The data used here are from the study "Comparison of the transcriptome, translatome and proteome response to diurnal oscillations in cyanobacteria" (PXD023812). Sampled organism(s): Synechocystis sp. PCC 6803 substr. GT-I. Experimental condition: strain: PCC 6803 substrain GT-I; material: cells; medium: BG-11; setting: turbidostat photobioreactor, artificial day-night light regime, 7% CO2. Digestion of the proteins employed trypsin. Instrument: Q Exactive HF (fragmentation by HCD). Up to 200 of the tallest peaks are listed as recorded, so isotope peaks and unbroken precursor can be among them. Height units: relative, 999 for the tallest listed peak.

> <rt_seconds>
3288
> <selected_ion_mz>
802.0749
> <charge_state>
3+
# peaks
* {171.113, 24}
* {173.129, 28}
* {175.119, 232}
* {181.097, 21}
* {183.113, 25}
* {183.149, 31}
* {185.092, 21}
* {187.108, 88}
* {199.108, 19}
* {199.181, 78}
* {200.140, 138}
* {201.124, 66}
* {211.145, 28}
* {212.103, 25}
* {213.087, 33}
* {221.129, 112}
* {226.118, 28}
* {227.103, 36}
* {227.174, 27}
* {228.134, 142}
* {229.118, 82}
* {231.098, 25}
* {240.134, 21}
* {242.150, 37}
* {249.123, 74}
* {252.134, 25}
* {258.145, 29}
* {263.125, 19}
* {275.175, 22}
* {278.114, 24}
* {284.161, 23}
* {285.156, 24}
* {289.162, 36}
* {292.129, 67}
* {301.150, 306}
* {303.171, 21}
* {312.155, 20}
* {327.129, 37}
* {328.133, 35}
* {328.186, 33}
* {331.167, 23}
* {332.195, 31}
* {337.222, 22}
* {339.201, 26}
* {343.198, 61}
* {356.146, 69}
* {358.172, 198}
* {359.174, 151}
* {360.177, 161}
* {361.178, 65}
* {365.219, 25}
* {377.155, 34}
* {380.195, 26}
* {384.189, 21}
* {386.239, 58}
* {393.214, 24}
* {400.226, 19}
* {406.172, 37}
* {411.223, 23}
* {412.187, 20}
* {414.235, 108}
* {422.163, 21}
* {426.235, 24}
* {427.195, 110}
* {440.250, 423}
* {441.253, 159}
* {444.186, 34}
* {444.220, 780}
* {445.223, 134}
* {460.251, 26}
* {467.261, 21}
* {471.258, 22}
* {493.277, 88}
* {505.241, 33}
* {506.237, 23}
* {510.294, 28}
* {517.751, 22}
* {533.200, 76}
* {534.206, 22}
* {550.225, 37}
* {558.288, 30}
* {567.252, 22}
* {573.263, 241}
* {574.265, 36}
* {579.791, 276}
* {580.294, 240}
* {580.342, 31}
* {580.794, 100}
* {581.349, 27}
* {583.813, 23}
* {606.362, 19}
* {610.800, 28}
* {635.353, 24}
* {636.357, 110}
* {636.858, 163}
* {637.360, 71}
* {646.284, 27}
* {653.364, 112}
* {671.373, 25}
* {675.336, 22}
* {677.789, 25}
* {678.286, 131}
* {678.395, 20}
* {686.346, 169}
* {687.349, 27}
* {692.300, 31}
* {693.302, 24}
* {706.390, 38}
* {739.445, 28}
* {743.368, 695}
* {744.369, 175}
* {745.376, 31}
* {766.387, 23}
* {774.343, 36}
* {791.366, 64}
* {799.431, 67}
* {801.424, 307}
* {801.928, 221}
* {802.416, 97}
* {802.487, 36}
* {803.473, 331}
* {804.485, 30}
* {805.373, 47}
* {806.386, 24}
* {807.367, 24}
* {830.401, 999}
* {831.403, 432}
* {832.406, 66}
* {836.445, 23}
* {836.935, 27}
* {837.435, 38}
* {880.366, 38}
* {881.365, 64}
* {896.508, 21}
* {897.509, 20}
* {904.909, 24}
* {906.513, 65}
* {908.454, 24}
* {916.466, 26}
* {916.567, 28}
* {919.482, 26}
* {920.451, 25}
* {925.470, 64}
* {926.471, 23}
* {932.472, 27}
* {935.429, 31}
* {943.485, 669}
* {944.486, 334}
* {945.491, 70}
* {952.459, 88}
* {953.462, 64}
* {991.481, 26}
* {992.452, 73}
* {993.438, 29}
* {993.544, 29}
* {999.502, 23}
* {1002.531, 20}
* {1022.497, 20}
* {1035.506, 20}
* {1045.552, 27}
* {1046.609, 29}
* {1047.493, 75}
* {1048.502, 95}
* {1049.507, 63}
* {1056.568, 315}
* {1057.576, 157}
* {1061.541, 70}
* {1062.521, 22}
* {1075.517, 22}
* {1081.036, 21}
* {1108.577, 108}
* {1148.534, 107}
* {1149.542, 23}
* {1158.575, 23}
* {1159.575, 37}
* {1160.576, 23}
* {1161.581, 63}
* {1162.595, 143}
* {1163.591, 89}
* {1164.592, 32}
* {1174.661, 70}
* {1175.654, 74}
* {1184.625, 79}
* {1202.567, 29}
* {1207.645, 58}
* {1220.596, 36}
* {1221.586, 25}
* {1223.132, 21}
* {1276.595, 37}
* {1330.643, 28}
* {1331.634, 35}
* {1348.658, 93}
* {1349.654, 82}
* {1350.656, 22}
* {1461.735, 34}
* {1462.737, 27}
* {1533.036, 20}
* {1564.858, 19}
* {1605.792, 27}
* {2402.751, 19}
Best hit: SVNLGSIQGSNYQILSGLEPGDR [99%]
PTMs: none
Monoisotopic mass: 2403.2030 Da
Mass error: -0.1 ppm
Matched intensity: 50%
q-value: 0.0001
From protein: Sll1053 protein (sll1053, P72647)
Residues: 470-492
Measured neutral mass: 2403.203 Da
Order not shown by the fragments: S1-V2, G9-S10, N11-Y12, P20-D22
Fragment annotation:
171.113,int(LG)
173.129,int(SI-CO)
175.119,y1
183.113,int(SI-H2O)
187.108,b2
199.108,int(EP-CO)
199.181,int(IL-CO)
200.140,int(NL-CO)
201.124,int(SI)
227.103,int(EP)
227.174,int(IL)
228.134,int(NL)
240.134,int(LGS-H2O)
242.150,int(IQ)
258.145,int(LGS)
278.114,int(NY)
285.156,int(NLG)
292.129,int(YQ)
301.150,b3
386.239,a4
406.172,int(NYQ)
414.235,b4
427.195,y4-NH3
444.220,y4
445.223,y4 13C
471.258,b5
558.288,b6
573.263,y5
574.265,y5 13C
583.813,y11-H2O(2+)
653.364,b7-H2O
671.373,b7
686.346,y6
687.349,y6 13C
743.368,y7
744.369,y7 13C
745.376,y7 13C2
799.431,b8
830.401,y8
831.403,y8 13C
832.406,y8 13C2
925.470,b10-H2O
926.471,b10-H2O 13C
943.485,b10
944.486,b10 13C
945.491,b10 13C2
1056.568,y10
1057.576,y10 13C
1184.625,y11
1220.596,b12
1330.643,b13-H2O
1331.634,b13-NH3
1348.658,b13
1349.654,b13 13C
1350.656,b13 13C2
1461.735,b14
1462.737,b14 13C
1605.792,y15